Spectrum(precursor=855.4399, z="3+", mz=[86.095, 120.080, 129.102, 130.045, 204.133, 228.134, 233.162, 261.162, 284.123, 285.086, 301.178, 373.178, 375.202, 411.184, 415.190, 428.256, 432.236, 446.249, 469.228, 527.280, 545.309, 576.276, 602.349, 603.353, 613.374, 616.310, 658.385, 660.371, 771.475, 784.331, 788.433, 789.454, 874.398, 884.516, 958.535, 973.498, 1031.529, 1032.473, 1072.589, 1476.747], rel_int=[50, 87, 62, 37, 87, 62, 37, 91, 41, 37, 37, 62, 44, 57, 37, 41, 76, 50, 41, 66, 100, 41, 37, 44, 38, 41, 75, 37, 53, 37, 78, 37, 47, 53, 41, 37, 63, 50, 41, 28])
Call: IFVQGIIWDINSFDQWGVELGK - very likely, 90%
PTMs: none
Elemental formula: C122H178N28O33
Monoisotopic mass: 2563.3111 Da
Precursor mass error: -5.2 ppm
Matched intensity: 48%
Cleavages seen: 9 of 21
Taxon: Homo sapiens
Peak identities: 86.095 imm(L/I); 120.080 imm(F); 129.102 y1-H2O; 204.133 y2; 228.134 int VQ; 233.162 a2; 261.162 b2; 375.202 int FVQ; 428.256 y4-H2O; 545.309 b5; 602.349 y6; 658.385 b6; 771.475 b7; 788.433 y7; 1031.529 y9; 1072.589 b9

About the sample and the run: The biological material was derived from Homo sapiens. Enzyme: trypsin. Spectra from TripleTOF 5600.